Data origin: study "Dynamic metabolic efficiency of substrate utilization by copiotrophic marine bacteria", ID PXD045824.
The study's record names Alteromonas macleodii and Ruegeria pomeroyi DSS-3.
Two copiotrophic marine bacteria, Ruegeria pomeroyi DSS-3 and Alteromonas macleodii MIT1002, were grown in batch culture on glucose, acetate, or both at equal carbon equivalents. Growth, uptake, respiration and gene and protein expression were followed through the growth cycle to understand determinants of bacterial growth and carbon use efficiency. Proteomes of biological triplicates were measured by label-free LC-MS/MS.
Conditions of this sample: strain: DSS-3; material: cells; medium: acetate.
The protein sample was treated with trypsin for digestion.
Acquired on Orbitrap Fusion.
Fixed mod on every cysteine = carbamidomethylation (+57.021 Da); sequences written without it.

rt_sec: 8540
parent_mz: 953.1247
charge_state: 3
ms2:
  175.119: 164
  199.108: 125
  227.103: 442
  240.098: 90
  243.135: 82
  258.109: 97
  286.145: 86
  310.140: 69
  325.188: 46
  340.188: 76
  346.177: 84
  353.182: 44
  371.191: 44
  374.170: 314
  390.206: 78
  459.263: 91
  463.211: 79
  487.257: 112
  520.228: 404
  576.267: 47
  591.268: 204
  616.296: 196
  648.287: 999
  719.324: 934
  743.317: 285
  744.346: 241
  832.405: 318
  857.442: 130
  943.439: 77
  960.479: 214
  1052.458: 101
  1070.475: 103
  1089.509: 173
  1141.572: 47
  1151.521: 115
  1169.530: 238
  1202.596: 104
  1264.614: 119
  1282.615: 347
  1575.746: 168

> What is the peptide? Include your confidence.
IGVDDQDPETVLPEFLEQIAGAGCQR
Estimated confidence: 99%

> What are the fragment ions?
648.287,y6
719.324,y7
227.103,internal PE
520.228,y4
1282.615,b12
832.405,y8
374.170,internal PEF
743.317,b7
1169.530,b11
960.479,y9
591.268,y5
616.296,internal PEFLE
1089.509,y10
1575.746,y14
175.119,y1
199.108,internal PE-CO
1264.614,b12-H2O
1151.521,b11-H2O
487.257,internal LPEF
1202.596,y11
1070.475,b10
1052.458,b10-H2O
258.109,internal EQ
240.098,internal EQ-H2O
243.135,internal LE
463.211,y3
943.439,y9-NH3
340.188,internal LPE
371.191,internal LEQ
353.182,internal LEQ-H2O

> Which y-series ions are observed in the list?
y1, y3, y4, y5, y6, y7, y8, y9, y10, y11 and y14.

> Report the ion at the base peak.
The ion y6 gives the peak at m/z 648.287; it corresponds to the last 6 residues (GAGCQR), charge 1+.

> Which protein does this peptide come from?
tRNA-dihydrouridine(20/20a) synthase (dusA, Q5LQV9, Ruegeria pomeroyi), residues 142 to 167.